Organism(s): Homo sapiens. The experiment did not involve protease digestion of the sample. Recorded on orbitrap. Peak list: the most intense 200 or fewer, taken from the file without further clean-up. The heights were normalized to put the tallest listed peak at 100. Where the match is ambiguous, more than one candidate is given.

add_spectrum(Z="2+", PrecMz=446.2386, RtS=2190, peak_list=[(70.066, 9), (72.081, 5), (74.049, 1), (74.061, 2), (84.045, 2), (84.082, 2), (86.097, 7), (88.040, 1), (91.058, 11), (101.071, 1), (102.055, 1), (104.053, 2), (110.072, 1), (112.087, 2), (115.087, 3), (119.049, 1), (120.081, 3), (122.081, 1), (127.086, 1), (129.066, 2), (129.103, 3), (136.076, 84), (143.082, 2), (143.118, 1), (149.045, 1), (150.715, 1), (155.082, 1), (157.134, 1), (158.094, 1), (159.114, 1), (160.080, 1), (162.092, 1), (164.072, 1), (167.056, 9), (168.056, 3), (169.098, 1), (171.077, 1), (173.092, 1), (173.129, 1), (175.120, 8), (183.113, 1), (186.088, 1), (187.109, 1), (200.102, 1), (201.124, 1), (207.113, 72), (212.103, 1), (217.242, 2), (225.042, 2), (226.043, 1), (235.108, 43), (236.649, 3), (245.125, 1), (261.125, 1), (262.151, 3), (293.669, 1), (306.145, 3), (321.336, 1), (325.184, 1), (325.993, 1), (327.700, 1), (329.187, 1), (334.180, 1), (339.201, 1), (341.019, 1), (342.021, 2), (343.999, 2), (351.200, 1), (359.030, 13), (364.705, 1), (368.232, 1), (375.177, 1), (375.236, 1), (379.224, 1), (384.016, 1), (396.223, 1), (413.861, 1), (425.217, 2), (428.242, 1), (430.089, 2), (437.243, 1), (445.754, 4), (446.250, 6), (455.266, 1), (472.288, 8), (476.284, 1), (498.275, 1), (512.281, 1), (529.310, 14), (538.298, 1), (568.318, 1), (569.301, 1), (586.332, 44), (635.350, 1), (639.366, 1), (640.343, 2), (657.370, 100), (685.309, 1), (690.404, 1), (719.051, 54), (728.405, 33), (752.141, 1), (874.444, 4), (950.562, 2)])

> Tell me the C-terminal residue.
Arginine (R)

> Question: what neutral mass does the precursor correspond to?
In daltons, 890.463, from (m/z − 1.00728) × 2.

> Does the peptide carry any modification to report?
The answer is no.

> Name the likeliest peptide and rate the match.
YAAGGPLSR 0.99

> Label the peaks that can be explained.
70.07	immonium P
86.10	immonium L/I
101.07	internal AG-CO
112.09	immonium R-NH3
115.09	internal AA-CO
127.09	internal GP-CO
129.07	internal AG
136.08	immonium Y
143.08	internal AA
155.08	internal GP
158.09	y1-NH3
173.13	internal LS-CO
175.12	y1
183.11	internal LS-H2O
186.09	internal AGG
200.10	internal AAG
201.12	internal LS
207.11	a2
212.10	internal GGP
235.11	b2
236.65	y4++
245.13	y2-NH3
262.15	y2
293.67	y6++
306.15	b3
329.19	y7++
364.71	y8++
375.24	y3
455.27	y4-NH3
472.29	y4
512.28	y5-NH3
529.31	y5
568.32	y6-H2O
569.30	y6-NH3
586.33	y6
640.34	y7-NH3
657.37	y7
728.41	y8

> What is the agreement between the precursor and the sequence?
The error is +1.8 ppm relative to the theoretical m/z of 446.2378.

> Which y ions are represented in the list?
y1, y2, y3, y4, y5, y6, y7 and y8.

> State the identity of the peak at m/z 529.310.
m/z 529.310: y5, the last 5 residues (GPLSR), charge 1+.